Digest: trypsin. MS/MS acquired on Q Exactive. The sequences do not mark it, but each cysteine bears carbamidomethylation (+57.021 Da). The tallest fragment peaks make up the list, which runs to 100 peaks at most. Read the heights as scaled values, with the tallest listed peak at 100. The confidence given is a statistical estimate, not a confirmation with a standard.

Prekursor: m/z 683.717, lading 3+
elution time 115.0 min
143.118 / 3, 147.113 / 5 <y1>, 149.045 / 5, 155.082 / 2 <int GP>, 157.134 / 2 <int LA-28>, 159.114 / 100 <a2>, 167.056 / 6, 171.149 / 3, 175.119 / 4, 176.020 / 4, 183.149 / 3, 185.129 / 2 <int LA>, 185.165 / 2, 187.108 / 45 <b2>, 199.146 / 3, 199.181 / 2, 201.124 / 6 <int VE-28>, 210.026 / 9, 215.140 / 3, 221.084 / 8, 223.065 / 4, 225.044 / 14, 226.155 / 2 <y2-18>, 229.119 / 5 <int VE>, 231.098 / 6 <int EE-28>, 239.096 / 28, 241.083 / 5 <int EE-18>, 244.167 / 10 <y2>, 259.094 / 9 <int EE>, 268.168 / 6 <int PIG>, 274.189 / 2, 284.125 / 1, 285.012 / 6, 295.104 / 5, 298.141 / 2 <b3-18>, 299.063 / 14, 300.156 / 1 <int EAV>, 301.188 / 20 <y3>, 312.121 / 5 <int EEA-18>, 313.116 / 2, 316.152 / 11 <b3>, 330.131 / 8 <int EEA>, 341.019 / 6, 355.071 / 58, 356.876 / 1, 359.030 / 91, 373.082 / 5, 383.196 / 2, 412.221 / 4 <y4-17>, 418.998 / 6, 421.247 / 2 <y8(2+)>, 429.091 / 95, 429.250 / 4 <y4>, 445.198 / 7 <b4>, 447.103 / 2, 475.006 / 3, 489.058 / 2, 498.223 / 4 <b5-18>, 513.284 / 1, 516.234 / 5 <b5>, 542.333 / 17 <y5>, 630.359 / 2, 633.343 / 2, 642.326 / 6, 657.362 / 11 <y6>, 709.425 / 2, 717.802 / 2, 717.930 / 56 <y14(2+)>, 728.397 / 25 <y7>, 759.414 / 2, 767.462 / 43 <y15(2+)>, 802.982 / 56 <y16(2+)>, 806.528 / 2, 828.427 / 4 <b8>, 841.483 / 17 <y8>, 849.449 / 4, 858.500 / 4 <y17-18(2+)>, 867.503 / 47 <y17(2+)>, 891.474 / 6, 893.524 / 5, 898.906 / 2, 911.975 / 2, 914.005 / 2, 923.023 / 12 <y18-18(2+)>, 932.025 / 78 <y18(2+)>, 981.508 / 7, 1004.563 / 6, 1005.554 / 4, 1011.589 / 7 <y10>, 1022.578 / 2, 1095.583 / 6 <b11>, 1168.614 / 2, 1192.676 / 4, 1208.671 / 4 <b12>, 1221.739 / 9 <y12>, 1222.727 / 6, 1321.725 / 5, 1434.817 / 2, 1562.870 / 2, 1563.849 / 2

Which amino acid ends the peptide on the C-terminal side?
K (lysine).

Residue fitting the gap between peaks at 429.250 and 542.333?
The gap amounts to 113.083; the matching residue is leucine or isoleucine (L/I) at residue mass 113.084.

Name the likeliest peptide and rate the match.
SVEEAVGRPIGILADLQGPK (near certain)

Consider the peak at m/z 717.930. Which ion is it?
The annotation at m/z 717.930 is y14(2+), which stands for the last 14 residues (GRPIGILADLQGPK), charge 2+.

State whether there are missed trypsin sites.
Count: 0.

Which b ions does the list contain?
b2, b3, b4, b5, b8, b11 and b12.

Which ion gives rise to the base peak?
m/z: 159.114 | Ion: a2 | Description: the first 2 residues (SV), charge 1+, minus CO